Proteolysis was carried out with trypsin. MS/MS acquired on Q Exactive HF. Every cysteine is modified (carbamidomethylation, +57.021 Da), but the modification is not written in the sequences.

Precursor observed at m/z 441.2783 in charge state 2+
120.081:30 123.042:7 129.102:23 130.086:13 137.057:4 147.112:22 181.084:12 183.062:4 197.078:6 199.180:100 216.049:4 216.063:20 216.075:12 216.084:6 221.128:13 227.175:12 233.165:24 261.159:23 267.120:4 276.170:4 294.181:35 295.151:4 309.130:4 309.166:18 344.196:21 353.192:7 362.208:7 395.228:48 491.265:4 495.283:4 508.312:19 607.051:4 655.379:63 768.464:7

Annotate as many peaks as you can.
147.112 → y1
294.181 → y2
395.228 → y3
508.312 → y4
655.379 → y5
768.464 → y6
227.175 → b2
129.102 → y1-H2O
130.086 → y1-NH3
276.170 → y2-H2O
199.180 → a2
233.165 → int IF-CO
261.159 → int IF
344.196 → int FIT-H2O
362.208 → int FIT
120.081 → F immonium

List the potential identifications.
{"LIFITFK": "99%"}

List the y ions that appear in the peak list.
y1, y2, y3, y4, y5 and y6.

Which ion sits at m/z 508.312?
Ion: y4. m/z: 508.312. Corresponds to the last 4 residues (ITFK), charge 1+.

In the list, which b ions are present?
b2.